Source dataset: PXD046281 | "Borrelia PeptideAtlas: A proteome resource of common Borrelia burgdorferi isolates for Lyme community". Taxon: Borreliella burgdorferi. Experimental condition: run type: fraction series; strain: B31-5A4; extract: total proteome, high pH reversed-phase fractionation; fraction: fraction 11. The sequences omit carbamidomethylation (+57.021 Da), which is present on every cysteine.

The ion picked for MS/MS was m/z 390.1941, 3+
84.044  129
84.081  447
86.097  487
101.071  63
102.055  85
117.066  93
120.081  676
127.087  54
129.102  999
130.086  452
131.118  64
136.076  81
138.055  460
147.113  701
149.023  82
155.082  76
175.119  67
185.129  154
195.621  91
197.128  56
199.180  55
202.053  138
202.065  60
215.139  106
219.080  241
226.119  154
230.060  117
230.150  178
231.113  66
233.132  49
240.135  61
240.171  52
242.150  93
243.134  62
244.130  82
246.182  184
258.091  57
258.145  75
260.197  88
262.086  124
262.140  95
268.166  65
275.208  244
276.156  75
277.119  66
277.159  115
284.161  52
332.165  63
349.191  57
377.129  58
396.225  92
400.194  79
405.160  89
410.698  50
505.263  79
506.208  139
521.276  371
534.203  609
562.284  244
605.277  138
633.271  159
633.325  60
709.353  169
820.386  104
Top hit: AM(ox)LQFGDDKK
Conf.: secure, 99%
Mods: oxidation on M2
Chemical formula: C50H81N13O17S
Calculated mass: 1167.5594 Da
Share of listed intensity explained: 52%
Precursor neutral mass: 1167.560 Da
Peak assignments: y1-H2O+ 129.102 | y1+ 147.113 | immonium F 120.081 | immonium L/I 86.097 | y1-NH3+ 130.086 | immonium K-NH3 84.081 | y5+ 562.284 | y2+ 275.208 | b2+ 219.080 | y6+ 709.353 | immonium Q-NH3 84.044 | y7-NH3+ 820.386 | b4-CH4SO+ 396.225 | y3++ 195.621 | y4-H2O++ 244.130 | y4+ 505.263 | b2-CH4SO+ 155.082 | b3-CH4SO+ 268.166 | b3+ 332.165 | immonium Q 101.071 | y7-NH3++ 410.698